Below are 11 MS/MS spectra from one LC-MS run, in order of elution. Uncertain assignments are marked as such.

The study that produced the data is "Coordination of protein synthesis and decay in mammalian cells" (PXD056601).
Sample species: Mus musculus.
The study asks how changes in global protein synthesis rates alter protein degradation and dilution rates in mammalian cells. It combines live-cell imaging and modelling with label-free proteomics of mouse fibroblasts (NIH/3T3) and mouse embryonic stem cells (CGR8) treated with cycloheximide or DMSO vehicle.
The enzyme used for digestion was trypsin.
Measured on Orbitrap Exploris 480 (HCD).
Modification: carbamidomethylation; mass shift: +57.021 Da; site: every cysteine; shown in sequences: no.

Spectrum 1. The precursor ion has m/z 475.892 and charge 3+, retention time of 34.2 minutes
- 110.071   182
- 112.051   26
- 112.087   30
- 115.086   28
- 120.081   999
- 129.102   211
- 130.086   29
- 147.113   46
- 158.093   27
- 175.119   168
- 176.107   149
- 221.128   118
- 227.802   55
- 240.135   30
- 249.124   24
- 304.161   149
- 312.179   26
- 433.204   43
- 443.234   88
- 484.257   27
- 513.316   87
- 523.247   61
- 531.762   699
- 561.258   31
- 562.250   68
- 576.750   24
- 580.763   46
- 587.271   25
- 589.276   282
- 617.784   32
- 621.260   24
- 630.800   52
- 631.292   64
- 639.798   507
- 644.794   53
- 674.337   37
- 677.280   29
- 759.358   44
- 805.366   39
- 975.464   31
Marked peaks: y1 (175.12) | y2 (304.16) | y3 (433.20) | y4 (562.25) | y5 (677.28) | y6 (805.37) | y8++ (531.76) | y9++ (589.28) | y10++ (639.80) | b2 (249.12) | y1-NH3 (158.09) | y8-NH3++ (523.25) | y9-NH3++ (580.76) | y10-H2O++ (630.80) | y10-NH3++ (631.29) | a2 (221.13) | immonium R-NH3 (112.09) | immonium F (120.08)
Putative peptide: FTDTRKDEQ(deam)ER
Posterior probability: 99%

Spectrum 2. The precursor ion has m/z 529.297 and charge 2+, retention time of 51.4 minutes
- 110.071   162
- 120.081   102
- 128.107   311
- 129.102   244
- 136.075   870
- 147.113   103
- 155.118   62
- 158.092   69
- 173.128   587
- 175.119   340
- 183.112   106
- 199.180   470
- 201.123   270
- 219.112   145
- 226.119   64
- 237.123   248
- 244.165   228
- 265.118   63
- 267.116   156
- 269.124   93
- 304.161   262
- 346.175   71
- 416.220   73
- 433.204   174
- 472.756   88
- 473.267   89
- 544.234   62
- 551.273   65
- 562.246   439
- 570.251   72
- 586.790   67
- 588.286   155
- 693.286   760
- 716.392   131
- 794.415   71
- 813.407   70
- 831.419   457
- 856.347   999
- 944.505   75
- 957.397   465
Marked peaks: y1 (147.11) | y2 (244.17) | y4 (473.27) | y6 (716.39) | y7 (831.42) | y8 (944.51) | y8++ (472.76) | y1-H2O (129.10) | y7-H2O (813.41) | a2 (199.18)
Putative peptide: LIDKDQTPK
Posterior probability: 99%

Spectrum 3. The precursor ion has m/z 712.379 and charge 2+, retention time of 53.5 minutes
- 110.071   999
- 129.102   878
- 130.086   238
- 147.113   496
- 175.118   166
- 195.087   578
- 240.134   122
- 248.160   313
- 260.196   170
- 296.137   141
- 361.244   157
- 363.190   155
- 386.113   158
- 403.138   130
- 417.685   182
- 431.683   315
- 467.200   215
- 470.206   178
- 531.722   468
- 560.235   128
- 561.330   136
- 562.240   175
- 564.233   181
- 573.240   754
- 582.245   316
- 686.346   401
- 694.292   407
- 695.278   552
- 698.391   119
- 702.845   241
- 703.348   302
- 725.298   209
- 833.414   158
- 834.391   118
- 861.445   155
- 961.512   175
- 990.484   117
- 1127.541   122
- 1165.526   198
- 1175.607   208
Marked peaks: y1 (147.11) | y2 (248.16) | y3 (363.19) | b6 (686.35) | b7 (833.41) | b8 (961.51) | b10 (1175.61) | y1-H2O (129.10) | y1-NH3 (130.09)
Putative peptide: IRETADFKVDTK picked at isotope +1
Posterior probability: 99%

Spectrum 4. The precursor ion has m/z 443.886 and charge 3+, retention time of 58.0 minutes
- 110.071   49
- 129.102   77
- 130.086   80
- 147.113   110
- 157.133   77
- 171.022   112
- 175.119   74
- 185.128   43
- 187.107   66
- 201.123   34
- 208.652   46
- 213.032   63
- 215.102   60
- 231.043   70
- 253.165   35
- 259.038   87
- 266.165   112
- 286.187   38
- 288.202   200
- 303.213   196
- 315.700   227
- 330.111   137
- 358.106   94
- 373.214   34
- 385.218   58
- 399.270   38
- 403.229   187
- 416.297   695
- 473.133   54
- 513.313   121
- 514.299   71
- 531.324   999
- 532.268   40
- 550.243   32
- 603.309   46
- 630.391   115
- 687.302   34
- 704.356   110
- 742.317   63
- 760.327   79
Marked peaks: y1 (147.11) | y4 (550.24) | y5 (687.30) | b2 (187.11) | y1-H2O (129.10) | y1-NH3 (130.09) | immonium H (110.07)
Putative peptide: VSQEVVHGWCK picked at isotope +1
Posterior probability: 85%
Runners-up: anything else, probability 15%

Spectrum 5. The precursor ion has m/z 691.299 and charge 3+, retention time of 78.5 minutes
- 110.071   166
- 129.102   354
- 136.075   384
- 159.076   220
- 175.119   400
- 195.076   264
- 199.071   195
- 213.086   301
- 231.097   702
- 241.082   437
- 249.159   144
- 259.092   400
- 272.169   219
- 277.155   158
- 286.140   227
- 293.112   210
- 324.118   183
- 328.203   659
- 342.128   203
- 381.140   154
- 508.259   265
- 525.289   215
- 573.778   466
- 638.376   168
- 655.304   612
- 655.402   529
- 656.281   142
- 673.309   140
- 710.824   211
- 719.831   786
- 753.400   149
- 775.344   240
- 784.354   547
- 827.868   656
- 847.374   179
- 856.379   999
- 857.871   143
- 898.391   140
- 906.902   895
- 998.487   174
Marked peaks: y1 (175.12) | y6 (655.40) | y6++ (328.20) | y9++ (508.26) | y10++ (573.78) | y11++ (655.30) | y12++ (719.83) | y13++ (784.35) | y14++ (827.87) | y15++ (856.38) | y16++ (906.90) | b2 (259.09) | y5-NH3 (525.29) | y6-NH3 (638.38) | y7-NH3 (753.40) | y9-NH3 (998.49) | y12-H2O++ (710.82) | y13-H2O++ (775.34) | y15-H2O++ (847.37) | y16-NH3++ (898.39) | b2-H2O (241.08) | b3-H2O (342.13) | a2 (231.10) | internal TG (159.08) | internal DLG (286.14) | internal EY (293.11) | immonium Y (136.08)
Putative peptide: EETGSEEYMNMDLGPGRR picked at isotope +1
Posterior probability: 99%

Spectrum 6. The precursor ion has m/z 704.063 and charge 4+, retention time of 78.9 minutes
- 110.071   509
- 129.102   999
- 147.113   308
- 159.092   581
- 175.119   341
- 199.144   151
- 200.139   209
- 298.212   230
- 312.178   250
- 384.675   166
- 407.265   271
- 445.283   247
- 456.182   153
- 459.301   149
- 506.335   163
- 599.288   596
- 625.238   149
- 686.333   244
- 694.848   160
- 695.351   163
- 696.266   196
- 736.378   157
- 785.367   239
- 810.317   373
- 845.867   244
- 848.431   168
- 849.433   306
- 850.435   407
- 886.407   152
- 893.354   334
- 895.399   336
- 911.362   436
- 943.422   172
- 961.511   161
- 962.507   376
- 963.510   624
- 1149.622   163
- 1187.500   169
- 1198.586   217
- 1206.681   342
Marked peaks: y1 (175.12) | y2 (312.18) | y5 (599.29) | y6 (785.37) | y7 (886.41) | y8 (943.42) | y10 (1187.50) | y14++ (845.87) | y15++ (895.40) | b6 (625.24) | b7 (696.27) | b8 (810.32) | b9 (911.36) | b9++ (456.18) | y6-NH3++ (384.68) | b9-H2O (893.35) | immonium H (110.07) | immonium W (159.09)
Putative peptide: FN(-nh3)AHGDANTIVCNTKEDGTWGTEHR
Posterior probability: 65%
Runners-up: anything else, probability 35%

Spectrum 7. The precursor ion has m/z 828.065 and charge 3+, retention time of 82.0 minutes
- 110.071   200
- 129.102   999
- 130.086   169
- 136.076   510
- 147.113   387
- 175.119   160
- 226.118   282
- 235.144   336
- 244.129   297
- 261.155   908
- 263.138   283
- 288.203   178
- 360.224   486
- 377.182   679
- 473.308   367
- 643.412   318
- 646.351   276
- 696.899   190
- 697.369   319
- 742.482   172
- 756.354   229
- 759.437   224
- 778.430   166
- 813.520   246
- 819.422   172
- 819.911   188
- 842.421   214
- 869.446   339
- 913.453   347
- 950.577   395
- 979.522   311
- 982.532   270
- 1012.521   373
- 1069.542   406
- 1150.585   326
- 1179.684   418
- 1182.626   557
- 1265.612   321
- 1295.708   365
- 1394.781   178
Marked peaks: y1 (147.11) | b7 (756.35) | b8 (869.45) | b9 (982.53) | y1-H2O (129.10) | y1-NH3 (130.09) | immonium Y (136.08)
Putative peptide: TSRPENAIIYSN(deam)NEDFQVGQAK
Posterior probability: 15%
Runners-up: TSRPENAIIYSNN(deam)EDFQVGQAK, probability 15%; TSRPENAIIYSNNEDFQVGQ(deam)AK, probability 10%; TSRPENAIIYSNNEDFQ(deam)VGQAK, probability 10%; anything else, probability 50%
The fragments leave the site open.

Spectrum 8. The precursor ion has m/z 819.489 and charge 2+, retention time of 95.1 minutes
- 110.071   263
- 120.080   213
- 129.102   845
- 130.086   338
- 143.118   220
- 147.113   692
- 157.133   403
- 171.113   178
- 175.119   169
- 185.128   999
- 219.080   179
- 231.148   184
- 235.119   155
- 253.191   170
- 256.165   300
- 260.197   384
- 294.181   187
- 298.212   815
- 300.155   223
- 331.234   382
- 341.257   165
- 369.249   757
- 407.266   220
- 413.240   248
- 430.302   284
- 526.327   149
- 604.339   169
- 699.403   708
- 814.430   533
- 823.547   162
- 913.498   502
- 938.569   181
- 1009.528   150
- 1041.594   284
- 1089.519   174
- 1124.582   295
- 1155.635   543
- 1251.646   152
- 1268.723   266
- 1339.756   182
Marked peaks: y1 (147.11) | y2 (260.20) | y3 (331.23) | y4 (430.30) | y7 (699.40) | y8 (814.43) | y9 (913.50) | y10 (1041.59) | y11 (1155.64) | y12 (1268.72) | y13 (1339.76) | b2 (185.13) | b3 (298.21) | b4 (369.25) | b8 (823.55) | b9 (938.57) | b12++ (604.34) | y1-H2O (129.10) | y1-NH3 (130.09) | a2 (157.13) | internal VA-CO (143.12) | internal VA (171.11) | internal ALA (256.17)
Putative peptide: IALALNKVDGPDVALK picked at isotope +1
Posterior probability: 99%

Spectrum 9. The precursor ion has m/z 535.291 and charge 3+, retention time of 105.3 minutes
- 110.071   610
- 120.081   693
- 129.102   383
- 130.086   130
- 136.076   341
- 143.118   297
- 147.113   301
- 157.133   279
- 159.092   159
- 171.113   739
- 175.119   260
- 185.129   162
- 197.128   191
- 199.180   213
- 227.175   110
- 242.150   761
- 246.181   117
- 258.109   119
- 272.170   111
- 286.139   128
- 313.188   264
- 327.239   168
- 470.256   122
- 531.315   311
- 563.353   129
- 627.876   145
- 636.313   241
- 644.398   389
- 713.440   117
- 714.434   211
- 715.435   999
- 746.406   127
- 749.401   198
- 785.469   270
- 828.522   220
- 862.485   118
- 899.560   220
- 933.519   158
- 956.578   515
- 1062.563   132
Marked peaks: y1 (147.11) | y5 (636.31) | y6 (749.40) | y7 (862.49) | y8 (933.52) | y9 (1062.56) | b2 (171.11) | y1-H2O (129.10) | y1-NH3 (130.09) | a2 (143.12)
Putative peptide: IGELQEALLDMSRK picked at isotope +1
Posterior probability: 99%

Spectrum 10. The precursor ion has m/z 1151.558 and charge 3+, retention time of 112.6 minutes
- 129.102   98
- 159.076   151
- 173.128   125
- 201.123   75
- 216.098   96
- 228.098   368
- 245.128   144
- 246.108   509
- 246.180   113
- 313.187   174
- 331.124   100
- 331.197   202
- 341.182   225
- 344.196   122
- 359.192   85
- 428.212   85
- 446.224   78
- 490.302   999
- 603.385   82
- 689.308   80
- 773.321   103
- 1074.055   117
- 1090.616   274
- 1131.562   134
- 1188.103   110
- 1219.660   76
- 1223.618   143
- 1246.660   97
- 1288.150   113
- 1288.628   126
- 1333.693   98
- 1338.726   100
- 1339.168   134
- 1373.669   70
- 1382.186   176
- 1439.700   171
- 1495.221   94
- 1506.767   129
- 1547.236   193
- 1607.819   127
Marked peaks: y2 (246.18) | y4 (490.30) | y5 (603.39) | y10 (1090.62) | y11 (1219.66) | y14 (1506.77) | y15 (1607.82) | y20++ (1074.06) | y21++ (1131.56) | y22++ (1188.10) | y23++ (1223.62) | y24++ (1288.15) | y26++ (1382.19) | y27++ (1439.70) | y29++ (1547.24) | b2 (159.08) | b3 (246.11) | b4 (359.19) | b5 (446.22) | b7 (689.31) | y1-H2O (129.10) | y26-NH3++ (1373.67) | y28-NH3++ (1495.22) | b3-H2O (228.10) | b4-H2O (341.18) | b5-H2O (428.21) | a4 (331.20) | internal SI-CO (173.13) | internal SI (201.12) | internal SQ (216.10) | internal PF (245.13) | internal SQD (331.12) | internal PFV (344.20)
Putative peptide: TGSISQDSTEALDTTLSHTGTEEPTTSTLPFVK picked at isotope +1
Posterior probability: 99%

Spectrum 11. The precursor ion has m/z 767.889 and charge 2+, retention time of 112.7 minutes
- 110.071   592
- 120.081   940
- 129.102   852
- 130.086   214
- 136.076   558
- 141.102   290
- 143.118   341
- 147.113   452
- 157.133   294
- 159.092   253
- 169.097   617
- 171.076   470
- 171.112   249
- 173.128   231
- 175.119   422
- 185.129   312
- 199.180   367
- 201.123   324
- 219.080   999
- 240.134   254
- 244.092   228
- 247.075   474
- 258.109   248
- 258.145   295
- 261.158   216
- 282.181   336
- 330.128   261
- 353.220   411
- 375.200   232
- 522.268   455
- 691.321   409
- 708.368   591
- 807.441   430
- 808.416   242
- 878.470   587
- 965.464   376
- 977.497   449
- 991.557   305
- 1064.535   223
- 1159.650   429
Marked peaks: y1 (147.11) | y2 (261.16) | y3 (375.20) | y4 (522.27) | y6 (708.37) | y7 (807.44) | y8 (878.47) | y9 (991.56) | y11 (1159.65) | b2 (247.08) | y1-H2O (129.10) | y1-NH3 (130.09) | a2 (219.08) | internal AVS-H2O (240.13) | internal AVS (258.15) | internal PAL (282.18) | internal PALA (353.22) | immonium F (120.08)
Putative peptide: DMEPALAVSVFNNK
Posterior probability: 90%